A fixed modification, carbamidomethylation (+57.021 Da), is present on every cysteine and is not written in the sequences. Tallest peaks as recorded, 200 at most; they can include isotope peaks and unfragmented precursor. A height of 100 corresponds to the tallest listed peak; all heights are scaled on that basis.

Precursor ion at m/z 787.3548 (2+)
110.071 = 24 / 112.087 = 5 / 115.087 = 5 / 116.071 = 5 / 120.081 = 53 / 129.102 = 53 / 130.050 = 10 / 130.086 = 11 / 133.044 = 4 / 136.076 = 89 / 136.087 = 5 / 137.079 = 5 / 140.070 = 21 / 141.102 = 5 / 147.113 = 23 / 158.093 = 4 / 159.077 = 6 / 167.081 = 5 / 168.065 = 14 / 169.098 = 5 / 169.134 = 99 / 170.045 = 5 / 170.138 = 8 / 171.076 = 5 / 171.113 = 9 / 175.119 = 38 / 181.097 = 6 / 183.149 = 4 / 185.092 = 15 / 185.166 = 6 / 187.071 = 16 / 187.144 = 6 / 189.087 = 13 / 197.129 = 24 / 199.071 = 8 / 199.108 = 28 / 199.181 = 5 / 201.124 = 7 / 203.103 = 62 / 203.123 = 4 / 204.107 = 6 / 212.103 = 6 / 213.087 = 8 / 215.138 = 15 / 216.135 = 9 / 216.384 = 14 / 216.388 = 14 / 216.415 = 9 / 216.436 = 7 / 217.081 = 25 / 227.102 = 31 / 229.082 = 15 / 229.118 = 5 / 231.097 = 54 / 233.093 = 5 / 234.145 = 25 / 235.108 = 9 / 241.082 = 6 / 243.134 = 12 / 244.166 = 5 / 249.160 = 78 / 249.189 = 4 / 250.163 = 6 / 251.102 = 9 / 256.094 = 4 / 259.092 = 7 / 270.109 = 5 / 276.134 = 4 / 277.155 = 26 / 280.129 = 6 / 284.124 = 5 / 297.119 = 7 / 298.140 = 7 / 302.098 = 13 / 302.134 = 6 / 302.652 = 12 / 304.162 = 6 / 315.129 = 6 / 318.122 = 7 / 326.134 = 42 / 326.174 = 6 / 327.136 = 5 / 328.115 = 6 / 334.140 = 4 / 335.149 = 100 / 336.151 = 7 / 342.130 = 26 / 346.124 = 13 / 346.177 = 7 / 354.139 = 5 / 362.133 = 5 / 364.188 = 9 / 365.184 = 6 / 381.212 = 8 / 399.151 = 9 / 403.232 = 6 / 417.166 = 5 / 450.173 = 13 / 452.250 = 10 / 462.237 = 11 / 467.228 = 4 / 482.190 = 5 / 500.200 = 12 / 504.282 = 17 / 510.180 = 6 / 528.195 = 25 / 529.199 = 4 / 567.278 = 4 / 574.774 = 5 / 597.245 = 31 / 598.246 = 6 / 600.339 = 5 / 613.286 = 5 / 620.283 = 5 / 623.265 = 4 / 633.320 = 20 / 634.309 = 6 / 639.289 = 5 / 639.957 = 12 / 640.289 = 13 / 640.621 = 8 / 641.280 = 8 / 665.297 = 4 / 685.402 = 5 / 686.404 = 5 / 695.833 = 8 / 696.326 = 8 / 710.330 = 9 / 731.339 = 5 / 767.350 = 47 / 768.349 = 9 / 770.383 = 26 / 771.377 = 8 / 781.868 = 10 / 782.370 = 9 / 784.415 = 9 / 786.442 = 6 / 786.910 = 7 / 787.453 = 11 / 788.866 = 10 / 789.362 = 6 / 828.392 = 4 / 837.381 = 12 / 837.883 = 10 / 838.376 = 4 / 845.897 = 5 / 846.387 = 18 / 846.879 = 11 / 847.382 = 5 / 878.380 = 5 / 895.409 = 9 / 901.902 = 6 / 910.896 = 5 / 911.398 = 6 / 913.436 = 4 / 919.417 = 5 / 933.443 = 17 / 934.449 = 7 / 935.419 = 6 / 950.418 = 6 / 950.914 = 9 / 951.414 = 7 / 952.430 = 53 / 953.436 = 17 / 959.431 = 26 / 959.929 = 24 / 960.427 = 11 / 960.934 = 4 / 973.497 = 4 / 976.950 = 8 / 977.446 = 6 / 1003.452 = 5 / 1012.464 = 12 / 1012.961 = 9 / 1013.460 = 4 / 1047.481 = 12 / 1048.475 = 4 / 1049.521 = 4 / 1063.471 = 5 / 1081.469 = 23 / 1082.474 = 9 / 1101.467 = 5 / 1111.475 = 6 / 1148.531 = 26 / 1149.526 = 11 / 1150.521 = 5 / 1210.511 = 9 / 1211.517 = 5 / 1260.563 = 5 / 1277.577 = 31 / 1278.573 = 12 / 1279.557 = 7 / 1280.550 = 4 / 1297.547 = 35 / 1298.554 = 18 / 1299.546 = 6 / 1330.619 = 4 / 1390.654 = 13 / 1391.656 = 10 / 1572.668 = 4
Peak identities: 335.149 (y2), 136.076 (immonium Y), 249.160 (a2), 952.430 (y8), 120.081 (immonium F), 767.350 (y6), 175.119 (y1), 1297.547 (y11), 597.245 (y4), 277.155 (b2), 1081.469 (y9), 1298.554 (y11 iso1), 953.436 (y8 iso1), 346.124 (int SEE), 450.173 (y3), 768.349 (y6 iso1), 710.330 (y5), 1082.474 (y9 iso1), 895.409 (y7), 1210.511 (y10), 364.188 (b3), 346.177 (b3-H2O), 297.119 (int EGQ-H2O), 318.122 (y2-NH3), 336.151 (y2 iso1), 315.129 (int EGQ), 250.163 (a2 iso1), 598.246 (y4 iso1), 328.115 (int SEE-H2O), 1211.517 (y10 iso1), 137.079 (immonium Y iso1), 878.380 (y7-NH3), 112.087 (immonium R-NH3), 1063.471 (y9-H2O), 133.044 (immonium C(cam)), 158.093 (y1-NH3)
Call: LYSEEGQGIFDCR (0.99)
Modifications: only the fixed ones
Chemical formula: C67H100N18O24S
Monoisotopic mass: 1572.6879 Da
Backbone bonds with an ion: 11 of 12
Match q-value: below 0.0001
From protein: ATP-dependent 6-phosphofructokinase (EmuJ_001128600, A0A068YG69)
Precursor neutral mass: 1572.695 Da
Residues the ladder does not order: L1-Y2

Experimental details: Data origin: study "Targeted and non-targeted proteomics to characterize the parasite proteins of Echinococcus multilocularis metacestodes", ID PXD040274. Organism(s): Echinococcus multilocularis. Experimental condition: material: metacestode vesicle tissue; method: nanoLC C18, Q Exactive, data-dependent label-free. Protease used: trypsin. Method used for fragmentation: HCD.